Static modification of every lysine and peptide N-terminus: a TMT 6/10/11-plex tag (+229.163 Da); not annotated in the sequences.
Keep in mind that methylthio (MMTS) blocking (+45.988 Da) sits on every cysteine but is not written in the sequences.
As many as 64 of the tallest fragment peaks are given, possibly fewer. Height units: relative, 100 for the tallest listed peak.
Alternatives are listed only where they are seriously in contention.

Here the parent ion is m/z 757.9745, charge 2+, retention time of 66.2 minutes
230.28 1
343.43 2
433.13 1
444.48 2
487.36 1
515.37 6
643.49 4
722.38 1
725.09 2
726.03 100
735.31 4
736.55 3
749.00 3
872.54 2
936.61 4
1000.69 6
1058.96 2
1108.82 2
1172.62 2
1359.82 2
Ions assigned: 343.43 b1 | 444.48 b2 | 487.36 a3 | 515.37 b3 | 643.49 y4 | 749.00 parent-H2O^2+ | 872.54 b6 | 1000.69 y7 | 1172.62 y9
Putative IDs: {"ITAPLM[Oxidation]PLGK": 0.99}
Mods: oxidation on M6 | Formula: C64[13C]8H125N13[15N]2O17S | Calculated monoisotopic mass: 1513.9308 Da | Precursor mass error: +2.4 ppm | Stretches of unproven order: P4-M6, P7-K10

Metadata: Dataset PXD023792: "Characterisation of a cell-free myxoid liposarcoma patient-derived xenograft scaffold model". Organism of origin: Homo sapiens. Recorded for this sample: material: decellularised tumour scaffold; clinical group: myxoid liposarcoma. Enzyme: trypsin. Instrument = Orbitrap Fusion; fragmentation = CID. MS2 resolution: low (0.5 m/z tolerance).